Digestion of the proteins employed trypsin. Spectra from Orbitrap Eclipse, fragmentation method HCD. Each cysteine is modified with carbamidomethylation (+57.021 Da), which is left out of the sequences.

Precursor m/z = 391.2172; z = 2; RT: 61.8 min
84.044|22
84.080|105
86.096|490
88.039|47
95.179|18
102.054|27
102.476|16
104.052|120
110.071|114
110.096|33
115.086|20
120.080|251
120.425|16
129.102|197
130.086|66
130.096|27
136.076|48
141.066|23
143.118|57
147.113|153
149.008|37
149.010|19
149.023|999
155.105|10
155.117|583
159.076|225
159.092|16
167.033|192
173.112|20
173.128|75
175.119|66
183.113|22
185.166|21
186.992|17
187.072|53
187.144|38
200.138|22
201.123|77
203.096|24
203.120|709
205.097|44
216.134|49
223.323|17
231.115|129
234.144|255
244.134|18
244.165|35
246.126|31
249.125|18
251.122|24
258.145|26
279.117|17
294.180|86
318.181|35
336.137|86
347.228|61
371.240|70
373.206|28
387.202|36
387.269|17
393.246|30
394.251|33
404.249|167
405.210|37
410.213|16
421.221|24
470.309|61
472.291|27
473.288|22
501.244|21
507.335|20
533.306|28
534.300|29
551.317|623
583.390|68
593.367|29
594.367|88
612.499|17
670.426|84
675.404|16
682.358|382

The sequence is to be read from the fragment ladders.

Neutral mass 780.420 Da (precursor m/z 391.2172, 2+).

y-ion ladder, read starting at the C-terminus, from H2O plus a proton (19.018):
y1 147.113: +128.095 = K
y2 234.144: +87.031 = S
y3 347.228: +113.084 = L/I
y4 404.249: +57.021 = G
y5 551.317: +147.068 = F
y6 682.358: +131.041 = M
From: last y ion; to: whole peptide (MH+); difference: 99.07 = V

Matched peptide: VMFGLSK. Calculated mass: 780.420 Da. The masses do not tell L from I, so that choice is not read from the ladders.

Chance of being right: 0.99
Fragment assignments:
m/z 147.113: y1
m/z 234.144: y2
m/z 347.228: y3
m/z 404.249: y4
m/z 551.317: y5
m/z 682.358: y6
m/z 231.115: b2
m/z 129.102: y1-H2O
m/z 130.086: y1-NH3
m/z 216.134: y2-H2O
m/z 533.306: y5-H2O
m/z 203.120: a2
m/z 173.128: LS-CO internal
m/z 183.113: LS-H2O internal
m/z 201.123: LS internal
m/z 205.097: FG internal
m/z 251.122: MF-CO internal
m/z 258.145: GLS internal
m/z 279.117: MF internal
m/z 318.181: FGL internal
m/z 336.137: MFG internal
m/z 405.210: FGLS internal
m/z 84.080: imm(K-NH3)
m/z 86.096: imm(L/I)
m/z 104.052: imm(M)
m/z 120.080: imm(F)